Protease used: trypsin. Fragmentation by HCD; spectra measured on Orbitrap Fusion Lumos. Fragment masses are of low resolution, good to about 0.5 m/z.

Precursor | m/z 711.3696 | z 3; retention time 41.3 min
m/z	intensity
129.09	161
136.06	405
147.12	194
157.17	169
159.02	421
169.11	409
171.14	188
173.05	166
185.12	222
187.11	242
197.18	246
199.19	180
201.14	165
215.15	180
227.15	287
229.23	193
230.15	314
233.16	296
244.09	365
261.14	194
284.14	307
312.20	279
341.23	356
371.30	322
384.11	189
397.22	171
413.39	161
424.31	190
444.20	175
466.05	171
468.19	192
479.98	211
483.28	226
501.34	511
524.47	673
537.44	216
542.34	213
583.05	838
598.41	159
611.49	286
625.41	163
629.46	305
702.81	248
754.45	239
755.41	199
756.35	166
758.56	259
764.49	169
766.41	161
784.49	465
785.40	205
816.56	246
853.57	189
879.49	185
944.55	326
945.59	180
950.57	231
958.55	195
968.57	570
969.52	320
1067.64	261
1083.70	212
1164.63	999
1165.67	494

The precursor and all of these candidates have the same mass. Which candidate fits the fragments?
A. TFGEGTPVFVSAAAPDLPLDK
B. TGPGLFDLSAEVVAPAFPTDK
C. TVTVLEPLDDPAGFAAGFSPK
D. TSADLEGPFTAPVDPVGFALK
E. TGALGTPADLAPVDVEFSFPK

E fits best.

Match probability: 0.99
Fragment ions:
y1 147.12
b2 159.02
y2-17 227.15
b3 230.15
y2 244.09
b6-18 483.28
b6 501.34
b12-18^2 524.47
b13^2 or y10^2 583.05
b7 598.41
y5 625.41
y6 754.45
b9-18 766.41
b9 784.49
b9 M+1 785.40
y15^2 816.56
y7 853.57
b10-18 879.49
b11-18 or y8-18 950.57
y8 or b11 968.57
y9 1067.64
y10 or b13 1164.63